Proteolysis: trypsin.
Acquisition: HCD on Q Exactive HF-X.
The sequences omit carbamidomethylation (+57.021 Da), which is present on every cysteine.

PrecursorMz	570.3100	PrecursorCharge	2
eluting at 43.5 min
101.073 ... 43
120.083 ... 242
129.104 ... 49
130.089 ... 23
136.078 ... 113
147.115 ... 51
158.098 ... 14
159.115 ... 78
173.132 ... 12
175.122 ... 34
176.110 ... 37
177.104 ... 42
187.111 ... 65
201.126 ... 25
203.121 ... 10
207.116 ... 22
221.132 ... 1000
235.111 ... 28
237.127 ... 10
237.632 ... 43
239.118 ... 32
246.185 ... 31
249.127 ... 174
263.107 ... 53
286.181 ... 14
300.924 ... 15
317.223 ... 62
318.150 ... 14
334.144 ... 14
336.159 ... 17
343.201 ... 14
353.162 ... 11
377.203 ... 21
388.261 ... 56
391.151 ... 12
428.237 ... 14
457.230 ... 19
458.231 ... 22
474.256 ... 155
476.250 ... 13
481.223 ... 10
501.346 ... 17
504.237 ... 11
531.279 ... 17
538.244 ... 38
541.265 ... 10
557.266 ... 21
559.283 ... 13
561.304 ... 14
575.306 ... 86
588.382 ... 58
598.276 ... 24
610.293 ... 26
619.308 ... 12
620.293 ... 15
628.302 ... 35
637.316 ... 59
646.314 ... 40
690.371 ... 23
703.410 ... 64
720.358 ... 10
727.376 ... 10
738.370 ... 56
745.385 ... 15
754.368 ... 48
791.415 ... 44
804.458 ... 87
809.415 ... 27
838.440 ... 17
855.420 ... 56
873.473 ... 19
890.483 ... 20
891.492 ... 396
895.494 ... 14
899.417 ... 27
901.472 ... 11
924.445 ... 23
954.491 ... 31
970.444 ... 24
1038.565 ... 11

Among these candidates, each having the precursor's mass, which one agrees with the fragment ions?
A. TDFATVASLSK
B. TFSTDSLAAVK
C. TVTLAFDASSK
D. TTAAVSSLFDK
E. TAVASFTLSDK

The answer is TFSTDSLAAVK, option B. Ion matches (b and y): 2 for A, 12 for B, 4 for C, 3 for D and 4 for E.

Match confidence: high
Interpreted peaks:
imm(F)	120.083
y1-H2O	129.104
y1-NH3	130.089
y1	147.115
internal SL-CO	173.132
internal SL	201.126
internal FS-CO	207.116
a2	221.132
internal FS	235.111
y2	246.185
b2	249.127
y6-NH3²⁺	286.181
y3	317.223
b3-H2O	318.150
b3	336.159
y7-H2O²⁺	343.201
y4	388.261
internal STDS	391.151
y5	501.346
p-H2O²⁺	561.304
y6	588.382
y7	703.410
y8	804.458
y9-H2O	873.473
y9	891.492
y10	1038.565
Likely co-fragmented peptide: THNQGVFDAYTPAMR, charge 3, m/z 569.94; its peaks: y1 175.122, b2 239.118, b3 353.162, y3 377.203, y4 474.256, b4 481.223, b5 538.244, y5 575.306, b6 637.316, y6 738.370, y7 809.415, b8 899.417, y8 924.445